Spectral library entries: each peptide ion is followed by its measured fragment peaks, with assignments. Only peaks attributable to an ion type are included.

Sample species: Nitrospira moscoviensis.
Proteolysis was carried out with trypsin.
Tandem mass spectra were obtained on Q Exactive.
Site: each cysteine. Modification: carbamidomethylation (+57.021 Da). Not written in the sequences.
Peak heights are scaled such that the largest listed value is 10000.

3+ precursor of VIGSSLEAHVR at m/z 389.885
[86.097,10000] "imm(L/I)";
[185.164,3825] "a2+";
[611.323,2681] "y5+";
[482.281,2105] "y4+";
[175.118,2030] "y1+";
[110.071,1173] "imm(H)";
[411.245,899] "y3+";
[724.406,756] "y6+";
[811.442,751] "y7+";
[274.185,694] "y2+";
[362.706,427] "y6++";
[213.159,422] "b2+";
[955.482,354] "y9+";
[593.309,305] "y5-H2O+";
[406.222,296] "y7++";
[478.248,245] "y9++"
Confidence: secure, 99%

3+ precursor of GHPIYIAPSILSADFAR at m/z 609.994
[666.317,10000] "y6+";
[779.400,6639] "y7+";
[393.222,5075] "y3+";
[752.405,4837] "b7+";
[195.087,3542] "b2+";
[175.118,3228] "y1+";
[681.368,3163] "b6+";
[568.284,3117] "b5+";
[579.285,3115] "y5+";
[374.205,2579] "internal PIY";
[136.075,2298] "imm(Y)";
[167.080,1966] "internal PS-H2O";
[185.091,1927] "internal PS";
[508.247,1829] "y4+";
[211.143,1812] "internal PI";
[183.148,1648] "internal PI-CO";
[979.516,1635] "y9+";
[918.481,1460] "b9-H2O+";
[405.221,1446] "b4+";
[724.406,1343] "a7+";
[892.483,1298] "y8+";
[1076.568,1181] "y10+";
[157.096,1043] "internal PS-CO";
[280.164,994] "internal PSI-H2O";
[487.290,956] "internal PIYI";
[936.487,954] "b9+";
[274.101,898] "internal SAD";
[653.377,855] "a6+";
[201.122,835] "internal SI";
[167.092,796] "a2+";
[377.229,693] "a4+";
[173.128,678] "internal SI-CO";
[298.175,670] "internal PSI";
[229.129,661] "y2-NH3+";
[540.288,636] "a5+";
[249.157,584] "internal IY-CO";
[238.118,584] "internal APS-H2O";
[292.138,572] "b3+";
[1049.570,570] "b10+";
[158.091,566] "y1-NH3+";
[376.197,546] "y3-NH3+";
[277.154,541] "internal IY";
[159.075,502] "internal SA";
[246.155,436] "y2+";
[169.096,421] "internal AP";
[648.307,420] "y6-H2O+";
[1058.559,415] "y10-H2O+";
[491.226,407] "y4-NH3+";
[183.112,397] "internal SI-H2O";
[387.187,391] "internal LSAD";
[376.707,388] "b7++";
[131.080,375] "internal SA-CO";
[263.103,374] "internal DF";
[334.138,374] "internal ADF";
[761.387,352] "y7-H2O+";
[459.744,351] "b9-H2O++";
[1031.559,328] "b10-H2O+";
[256.128,301] "internal APS"
Confidence: secure, 99%

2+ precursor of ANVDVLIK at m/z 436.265
[86.097,10000] "imm(L/I)";
[72.081,6479] "imm(V)";
[147.112,6431] "y1+";
[186.087,5894] "b2+";
[129.102,3728] "y1-H2O+";
[130.086,3306] "y1-NH3+";
[84.081,3218] "imm(K-NH3)";
[169.060,3191] "b2-NH3+";
[260.196,3083] "y2+";
[328.185,2451] "internal DVL";
[587.374,2196] "y5+";
[314.170,2142] "internal VDV";
[472.347,1774] "y4+";
[373.279,1506] "y3+";
[215.101,1443] "internal VD";
[87.055,1262] "imm(N)";
[686.441,1174] "y6+";
[186.122,1172] "internal NV-CO";
[213.159,1006] "internal VL";
[158.092,979] "a2+";
[427.252,951] "internal VDVL";
[383.153,870] "b4-NH3+";
[187.107,636] "internal VD-CO";
[268.128,593] "b3-NH3+";
[88.039,524] "imm(D)";
[199.180,472] "internal LI-CO";
[242.186,380] "y2-H2O+";
[185.164,360] "internal VL-CO";
[214.117,359] "internal NV";
[783.454,356] "y7-NH3+";
[441.266,332] "internal DVLI";
[227.174,316] "internal LI";
[428.212,291] "internal NVDV";
[329.145,281] "internal NVD";
[482.226,253] "b5-NH3+";
[800.477,233] "y7+"
Confidence: secure, 99%

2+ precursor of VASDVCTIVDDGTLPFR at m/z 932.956
[690.389,10000] "y6+";
[1019.512,8008] "y9+";
[373.169,7334] "b4+";
[1393.660,6011] "y12+";
[419.239,4851] "y3+";
[805.420,4714] "y7+";
[920.446,4146] "y8+";
[1132.595,4036] "y10+";
[171.111,3823] "b2+";
[1233.637,3633] "y11+";
[355.158,2908] "b4-H2O+";
[274.101,2849] "internal ASD";
[175.118,2439] "y1+";
[143.116,1907] "a2+";
[402.210,1749] "y3-NH3+";
[302.133,1230] "internal SDV"
Confidence: secure, 99%

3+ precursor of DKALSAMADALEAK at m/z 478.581
[104.053,10000] "imm(M)";
[129.102,5918] "y1-H2O+";
[218.149,4556] "y2+";
[147.113,3308] "y1+";
[646.340,3191] "y6+";
[531.312,2849] "y5+";
[130.086,2764] "y1-NH3+";
[717.362,2737] "b7+";
[347.189,2527] "y3+";
[329.180,2462] "y3-H2O+";
[586.314,2410] "b6+";
[460.274,2240] "y4+"
Confidence: secure, 99%

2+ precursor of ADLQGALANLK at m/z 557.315
[86.097,10000] "imm(L/I)";
[686.417,2046] "y7+";
[147.112,1440] "y1+";
[242.149,1310] "internal LQ";
[129.102,1201] "y1-H2O+";
[101.071,1136] "imm(Q)";
[797.447,975] "y8-NH3+";
[445.275,862] "y4+";
[260.195,826] "y2+";
[84.081,793] "imm(K-NH3)";
[130.085,789] "y1-NH3+";
[374.239,697] "y3+";
[187.071,651] "b2+";
[299.170,618] "internal LQG";
[159.076,617] "a2+";
[84.045,573] "imm(Q-NH3)";
[300.153,573] "b3+";
[186.087,470] "internal QG";
[410.201,343] "b4-H2O+";
[629.397,318] "y6+";
[272.159,312] "a3+";
[357.212,301] "y3-NH3+";
[87.055,293] "imm(N)";
[158.091,269] "internal QG-CO";
[228.133,255] "internal NL";
[814.469,250] "y8+";
[370.205,245] "internal LQGA";
[313.184,229] "internal GALA";
[651.339,227] "b7-H2O+";
[185.128,206] "internal AL";
[538.255,201] "b6-H2O+";
[257.124,140] "internal QGA"
Confidence: secure, 99%